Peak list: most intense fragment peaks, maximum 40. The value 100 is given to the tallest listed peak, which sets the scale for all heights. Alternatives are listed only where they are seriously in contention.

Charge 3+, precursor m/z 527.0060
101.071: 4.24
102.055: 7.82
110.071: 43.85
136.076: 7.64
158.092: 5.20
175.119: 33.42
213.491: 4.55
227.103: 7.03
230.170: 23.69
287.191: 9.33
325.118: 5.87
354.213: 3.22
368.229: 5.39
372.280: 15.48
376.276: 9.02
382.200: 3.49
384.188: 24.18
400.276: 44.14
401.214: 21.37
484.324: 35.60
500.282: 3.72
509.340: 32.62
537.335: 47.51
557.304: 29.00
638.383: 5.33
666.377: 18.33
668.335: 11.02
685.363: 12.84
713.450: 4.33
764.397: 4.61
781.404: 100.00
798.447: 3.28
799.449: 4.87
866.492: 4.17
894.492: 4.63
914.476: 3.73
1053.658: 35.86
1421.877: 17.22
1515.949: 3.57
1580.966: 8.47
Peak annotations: y1 +K[TMT6plex] (376.28), immonium E (102.06), intact tag (230.17)
Call: [TMT6plex]-K[TMT6plex]TVESSLK[TMT6plex], probability 0.60
Observed mass: 1577.996 Da

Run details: Source species: Homo sapiens. Conditions of this sample: material: esophageal biopsy; multiplexed: Barrett's esophagus, paired adjacent normal and non-Barrett's control biopsies. The digestion used trypsin. The instrument used was Q Exactive HF-X. The software merged each recognised isotope cluster into one peak at charge 1.